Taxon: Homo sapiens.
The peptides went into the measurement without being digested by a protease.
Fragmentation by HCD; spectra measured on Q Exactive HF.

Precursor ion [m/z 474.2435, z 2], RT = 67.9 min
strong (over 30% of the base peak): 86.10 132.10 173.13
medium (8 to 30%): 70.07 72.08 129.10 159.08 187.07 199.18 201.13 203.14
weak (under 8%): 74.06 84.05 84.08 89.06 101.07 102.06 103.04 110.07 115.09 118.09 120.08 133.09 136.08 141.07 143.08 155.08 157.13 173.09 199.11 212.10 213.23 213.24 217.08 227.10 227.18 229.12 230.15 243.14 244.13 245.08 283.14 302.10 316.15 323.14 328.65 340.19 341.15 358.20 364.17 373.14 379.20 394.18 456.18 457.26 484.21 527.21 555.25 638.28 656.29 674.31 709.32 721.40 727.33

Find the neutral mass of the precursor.
Taking the proton mass 1.00728 off the m/z and then multiplying by 2 gives 946.472 Da.

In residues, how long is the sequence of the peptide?
10 amino acid residues.

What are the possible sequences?
SLDEGATAAL, 99%

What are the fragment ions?
86.10 imm(L/I); 132.10 y1; 173.13 a2; 203.14 y2; 201.13 b2; 187.07 int(EG); 159.08 int(EG-CO); 302.10 int(DEG); 656.29 b7-H2O; 244.13 int(ATA); 102.06 imm(E); 245.08 int(DE); 143.08 int(AA); 316.15 b3; 173.09 int(AT); 115.09 int(AA-CO); 84.05 imm(E-H2O); 373.14 int(DEGA); 74.06 imm(T); 229.12 int(LD); 727.33 b8-H2O; 674.31 b7; 555.25 b6-H2O; 484.21 b5-H2O; 217.08 int(DE-CO); 155.08 int(AT-H2O)

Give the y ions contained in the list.
y1 and y2.

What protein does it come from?
Proline-rich protein 12 (PRR12, Q9ULL5), residues 709 to 718.

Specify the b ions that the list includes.
b2, b3 and b7.